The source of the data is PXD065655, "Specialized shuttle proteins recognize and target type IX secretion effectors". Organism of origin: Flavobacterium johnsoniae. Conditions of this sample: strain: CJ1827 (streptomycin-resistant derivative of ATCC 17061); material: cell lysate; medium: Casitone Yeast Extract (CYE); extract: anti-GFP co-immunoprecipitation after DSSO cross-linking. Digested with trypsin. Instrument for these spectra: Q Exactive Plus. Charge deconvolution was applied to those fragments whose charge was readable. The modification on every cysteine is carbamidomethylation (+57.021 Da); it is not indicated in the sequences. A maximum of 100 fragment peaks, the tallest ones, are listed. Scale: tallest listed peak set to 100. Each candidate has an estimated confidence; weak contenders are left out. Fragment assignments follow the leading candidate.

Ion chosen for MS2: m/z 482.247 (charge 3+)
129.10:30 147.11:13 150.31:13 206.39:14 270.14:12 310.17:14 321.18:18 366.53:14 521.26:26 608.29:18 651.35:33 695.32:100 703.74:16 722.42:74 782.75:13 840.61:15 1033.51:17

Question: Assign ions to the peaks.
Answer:
147.11	y(1)
321.18	y(3)
521.26	y(5)
608.29	y(6)
695.32	y(7)
1033.51	y(11)
651.35	b(7)
129.10	y(1)-H2O

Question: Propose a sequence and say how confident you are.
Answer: PGEKPAAVSSAESSK
Assignment confidence: firm, 99%
Not ruled out: none found